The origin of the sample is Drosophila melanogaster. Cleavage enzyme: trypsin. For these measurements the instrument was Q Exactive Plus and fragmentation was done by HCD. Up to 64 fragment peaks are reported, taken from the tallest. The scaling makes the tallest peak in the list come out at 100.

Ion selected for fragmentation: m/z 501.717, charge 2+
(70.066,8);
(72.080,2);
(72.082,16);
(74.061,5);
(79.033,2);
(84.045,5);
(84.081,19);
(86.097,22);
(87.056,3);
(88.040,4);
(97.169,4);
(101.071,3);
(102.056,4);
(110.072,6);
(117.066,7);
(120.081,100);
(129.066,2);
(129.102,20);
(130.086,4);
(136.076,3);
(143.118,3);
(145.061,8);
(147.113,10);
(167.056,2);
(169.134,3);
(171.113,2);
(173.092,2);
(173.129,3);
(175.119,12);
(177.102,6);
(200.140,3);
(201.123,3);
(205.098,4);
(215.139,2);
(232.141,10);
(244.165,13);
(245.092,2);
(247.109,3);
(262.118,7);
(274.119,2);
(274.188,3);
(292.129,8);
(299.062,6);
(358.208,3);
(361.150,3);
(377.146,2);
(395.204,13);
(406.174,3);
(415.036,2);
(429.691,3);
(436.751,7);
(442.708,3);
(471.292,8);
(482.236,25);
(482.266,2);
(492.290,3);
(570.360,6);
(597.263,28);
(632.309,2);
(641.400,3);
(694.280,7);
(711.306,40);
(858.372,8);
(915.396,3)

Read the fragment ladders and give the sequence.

A precursor at m/z 501.717 with charge 2+ means a neutral mass of 1001.419 Da.

y ions in order from the C-terminus, measured from water plus a proton (19.018):
y1 175.119: +156.101 = R
y2 232.141: +57.022 = G
y3 395.204: +163.063 = Y
y4 482.236: +87.032 = S
y5 597.263: +115.027 = D
y6 711.306: +114.043 = N
y7 858.372: +147.066 = F
y8 915.396: +57.024 = G
Gap between the last y ion and the whole peptide (MH+): 87.03 = S

b ladder, read from the N-terminal end, beginning with a proton (1.007):
b2 145.061: +144.054 = possibly G + S
b3 292.129: +147.068 = F
b4 406.174: +114.045 = N

Result: SGFNDSYGR, 1001.420 Da (calculated).

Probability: 99%
Explained peaks: 87.056 (imm. N); 88.040 (imm. D); 117.066 (a2); 120.081 (imm. F); 136.076 (imm. Y); 145.061 (b2); 175.119 (y1); 177.102 (internal-GF-CO); 205.098 (internal-GF); 232.141 (y2); 262.118 (internal-FN); 274.119 (b3-H2O); 292.129 (b3); 377.146 (internal-FND); 395.204 (y3); 406.174 (b4); 429.691 (y7++); 482.236 (y4); 597.263 (y5); 694.280 (y6-NH3); 711.306 (y6); 858.372 (y7); 915.396 (y8)